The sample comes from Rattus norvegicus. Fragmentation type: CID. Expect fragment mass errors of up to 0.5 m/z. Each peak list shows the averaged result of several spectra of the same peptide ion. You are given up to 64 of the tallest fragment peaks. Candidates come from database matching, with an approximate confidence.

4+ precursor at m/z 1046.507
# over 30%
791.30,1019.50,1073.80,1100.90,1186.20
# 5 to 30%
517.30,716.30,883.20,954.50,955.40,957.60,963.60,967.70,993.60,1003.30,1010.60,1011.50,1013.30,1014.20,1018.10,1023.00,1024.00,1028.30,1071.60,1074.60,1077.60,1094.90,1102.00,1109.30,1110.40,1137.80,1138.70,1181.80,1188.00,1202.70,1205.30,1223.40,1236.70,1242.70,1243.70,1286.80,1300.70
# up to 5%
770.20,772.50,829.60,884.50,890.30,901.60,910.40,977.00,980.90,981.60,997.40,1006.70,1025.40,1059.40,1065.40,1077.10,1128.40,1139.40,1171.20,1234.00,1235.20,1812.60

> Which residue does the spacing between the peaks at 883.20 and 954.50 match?
gap=71.30; residue=alanine (A); residue mass=71.04

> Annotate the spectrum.
517.30,y5
967.70,y18++
1073.80,y20++
716.30,y20+++
1109.30,y21++
1137.80,y22++
1186.20,y23++
791.30,y23+++
1243.70,y24++
901.60,y26+++
963.60,y28+++
1077.60,y32+++
1100.90,y33+++
1138.70,y34+++
770.20,b7
883.20,b8
954.50,b9
1019.50,b21++
1202.70,b25++
1094.90,y33-H2O+++
1110.40,b11-H2O
1010.60,b21-H2O++
955.40,b9 isotope

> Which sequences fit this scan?
DLEVLAEIASSPAGQTDDPGAPDGPDLQVNHSELQVPTSGR, probability 98%

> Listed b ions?
b7, b8, b9, b21 and b25.

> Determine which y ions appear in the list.
y5, y18, y20, y21, y22, y23, y24, y26, y28, y32, y33 and y34.

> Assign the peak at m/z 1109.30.
m/z 1109.30 is due to y21++, that is, the last 21 residues (APDGPDLQVNHSELQVPTSGR), charge 2+.